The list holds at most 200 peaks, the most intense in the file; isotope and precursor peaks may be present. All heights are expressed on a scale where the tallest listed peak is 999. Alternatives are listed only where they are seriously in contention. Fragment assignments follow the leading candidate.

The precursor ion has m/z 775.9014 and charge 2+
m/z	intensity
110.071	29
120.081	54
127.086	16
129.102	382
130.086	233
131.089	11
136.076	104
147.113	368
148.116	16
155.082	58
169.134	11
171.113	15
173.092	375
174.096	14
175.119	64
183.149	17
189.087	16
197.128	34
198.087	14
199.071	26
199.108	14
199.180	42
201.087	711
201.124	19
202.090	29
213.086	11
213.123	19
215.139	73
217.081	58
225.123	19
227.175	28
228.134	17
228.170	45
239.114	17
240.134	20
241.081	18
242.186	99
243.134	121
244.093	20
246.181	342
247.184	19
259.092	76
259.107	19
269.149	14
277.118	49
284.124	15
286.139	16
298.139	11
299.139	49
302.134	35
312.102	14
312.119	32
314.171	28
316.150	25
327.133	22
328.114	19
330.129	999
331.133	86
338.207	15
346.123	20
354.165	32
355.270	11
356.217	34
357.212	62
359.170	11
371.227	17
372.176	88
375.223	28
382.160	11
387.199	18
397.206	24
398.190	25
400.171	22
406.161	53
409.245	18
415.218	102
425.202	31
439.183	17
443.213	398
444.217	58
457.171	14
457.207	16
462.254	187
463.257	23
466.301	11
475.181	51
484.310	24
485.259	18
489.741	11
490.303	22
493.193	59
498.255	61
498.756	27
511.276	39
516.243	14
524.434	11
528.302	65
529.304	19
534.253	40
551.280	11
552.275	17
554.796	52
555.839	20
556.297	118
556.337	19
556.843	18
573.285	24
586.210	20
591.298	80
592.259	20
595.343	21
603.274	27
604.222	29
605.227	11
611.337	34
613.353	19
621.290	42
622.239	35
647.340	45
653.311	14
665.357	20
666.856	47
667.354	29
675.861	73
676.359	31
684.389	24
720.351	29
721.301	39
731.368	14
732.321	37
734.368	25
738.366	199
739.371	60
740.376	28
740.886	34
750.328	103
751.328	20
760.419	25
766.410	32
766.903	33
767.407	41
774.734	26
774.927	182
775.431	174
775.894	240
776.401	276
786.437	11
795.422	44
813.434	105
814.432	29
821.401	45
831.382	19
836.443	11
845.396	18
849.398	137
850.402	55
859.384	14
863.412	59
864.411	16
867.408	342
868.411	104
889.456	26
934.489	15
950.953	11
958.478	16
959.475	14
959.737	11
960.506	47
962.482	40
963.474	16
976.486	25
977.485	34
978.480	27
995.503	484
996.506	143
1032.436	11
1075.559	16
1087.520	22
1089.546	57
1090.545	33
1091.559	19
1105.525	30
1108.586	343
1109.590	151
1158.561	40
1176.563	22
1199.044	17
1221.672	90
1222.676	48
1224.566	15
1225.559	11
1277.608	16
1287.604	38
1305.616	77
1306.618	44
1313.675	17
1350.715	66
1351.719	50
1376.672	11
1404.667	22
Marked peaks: 120.081 -> imm(F) | 129.102 -> y1-H2O | 130.086 -> y1-NH3 | 131.089 -> y1-NH3 isotope | 147.113 -> y1 | 148.116 -> y1 isotope | 173.092 -> a2 | 174.096 -> a2 isotope | 189.087 -> internal ES-CO | 199.071 -> internal ES-H2O | 199.180 -> internal LL-CO | 201.087 -> b2 | 202.090 -> b2 isotope | 215.139 -> internal EL-CO | 217.081 -> internal ES | 225.123 -> internal EL-H2O | 227.175 -> internal LL | 228.170 -> y2-H2O | 241.081 -> internal EE-H2O | 242.186 -> internal LK | 243.134 -> internal EL | 246.181 -> y2 | 247.184 -> y2 isotope | 259.092 -> internal EE | 259.107 -> internal EF-H2O | 277.118 -> internal EF | 298.139 -> internal SEV-H2O | 302.134 -> a3 | 312.119 -> b3-H2O | 316.150 -> internal SEV | 328.114 -> internal ESE-H2O | 330.129 -> b3 | 331.133 -> b3 isotope | 338.207 -> internal ELL-H2O | 346.123 -> internal ESE | 354.165 -> internal EEL-H2O | 355.270 -> internal LLK | 356.217 -> internal ELL | 357.212 -> y3-H2O | 371.227 -> internal LKE | 372.176 -> internal EEL | 375.223 -> y3 | 406.161 -> internal EFE | 415.218 -> a4 | 425.202 -> b4-H2O | 443.213 -> b4 | 444.217 -> b4 isotope | 462.254 -> y4 | 463.257 -> y4 isotope | 484.310 -> internal ELLK | 485.259 -> internal EELL | 489.741 -> y8-NH3++ | 493.193 -> internal EFES | 498.255 -> y8++ | 498.756 -> y8++ isotope | 528.302 -> a5 | 529.304 -> a5 isotope | 534.253 -> internal KEFE | 554.796 -> y9++ | 556.297 -> b5 | 573.285 -> y5-H2O | 591.298 -> y5 | 611.337 -> y10++ | 653.311 -> b11++ | 666.856 -> y11-H2O++ | 667.354 -> y11-H2O++ isotope | 675.861 -> y11++ | 676.359 -> y11++ isotope | 684.389 -> b6 | 720.351 -> y6-H2O | 738.366 -> y6 | 739.371 -> y6 isotope | 740.376 -> y6 2nd isotope | 795.422 -> b7-H2O | 813.434 -> b7 | 814.432 -> b7 isotope | 849.398 -> y7-H2O | 850.402 -> y7-H2O isotope | 867.408 -> y7 | 868.411 -> y7 isotope | 960.506 -> b8 | 977.485 -> y8-H2O | 995.503 -> y8 | 996.506 -> y8 isotope | 1089.546 -> b9 | 1090.545 -> b9 isotope | 1108.586 -> y9 | 1109.590 -> y9 isotope | 1158.561 -> b10-H2O | 1221.672 -> y10 | 1222.676 -> y10 isotope | 1287.604 -> b11-H2O | 1305.616 -> b11 | 1306.618 -> b11 isotope | 1350.715 -> y11 | 1351.719 -> y11 isotope
Putative peptide: AEELLKEFESEVK
Conf.: 99%
Competing matches: none in contention
Chemical formula: C69H111N15O25
Theoretical neutral mass: 1549.7876 Da
Precursor error: +0.4 ppm
Bonds covered: 11 of 12
Protein match: Nesprin-1 (SYNE1, Q8NF91)
Residues: 2233-2245
Neutral mass: 1549.788 Da

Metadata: Source species: Homo sapiens. Conditions of this sample: clinical group: histologically normal; time: adult; material: testis; extract: basic reversed-phase peptide fractionation; method: basic reversed-phase fractionation, LTQ Orbitrap Elite; fraction: 02. The proteins underwent trypsin digestion. The peptide ions were fragmented by HCD.